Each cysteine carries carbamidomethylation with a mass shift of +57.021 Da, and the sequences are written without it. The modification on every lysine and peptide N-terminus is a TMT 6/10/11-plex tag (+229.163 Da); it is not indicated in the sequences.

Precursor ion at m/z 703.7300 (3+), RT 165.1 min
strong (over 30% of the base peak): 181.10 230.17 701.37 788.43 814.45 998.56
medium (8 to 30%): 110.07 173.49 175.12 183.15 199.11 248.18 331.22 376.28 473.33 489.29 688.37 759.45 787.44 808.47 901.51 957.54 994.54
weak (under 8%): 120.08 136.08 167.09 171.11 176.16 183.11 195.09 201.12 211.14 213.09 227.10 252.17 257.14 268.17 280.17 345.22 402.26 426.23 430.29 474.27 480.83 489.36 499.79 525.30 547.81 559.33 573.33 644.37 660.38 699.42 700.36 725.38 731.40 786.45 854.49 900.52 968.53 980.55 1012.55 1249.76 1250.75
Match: TASPDLPTVPLGSAVEAVR
Reliability: very strong
Theoretical neutral mass: 2108.1680 Da
Precursor error: +0.1 ppm
Bonds covered: 15 of 18
Measured neutral mass: 2108.168 Da
Ions assigned:
171.11 internal-LG
175.12 y1
181.10 internal-PT-H2O
183.11 internal-TV-H2O
183.15 internal-LP-CO
199.11 internal-PT
201.12 internal-TV
211.14 internal-LP
213.09 internal-PD
230.17 whole tag
268.17 internal-PLG
331.22 b1
345.22 y3
402.26 b2
426.23 internal-PLGSA
474.27 y4
489.29 b3
499.79 y10++
525.30 internal-PLGSAV
573.33 y5
644.37 y6
701.37 b5
731.40 y7
786.45 a6
788.43 y8
814.45 b6
901.51 y9
980.55 y10-H2O
994.54 b8-H2O
998.56 y10
1012.55 b8

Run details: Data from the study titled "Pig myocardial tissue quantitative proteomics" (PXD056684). Origin (species): Sus scrofa domesticus. Myocardial proteins were digested with trypsin on 30K filters and labelled with TMT10plex. Peptides were separated on a 50 cm C18 nano-column with a 300 min gradient and analysed on an Orbitrap Fusion by DDA with HCD fragmentation. The sample: strain: Large White; material: myocardial tissue. enzyme=trypsin. Spectra were acquired by HCD fragmentation; the instrument was Orbitrap Fusion.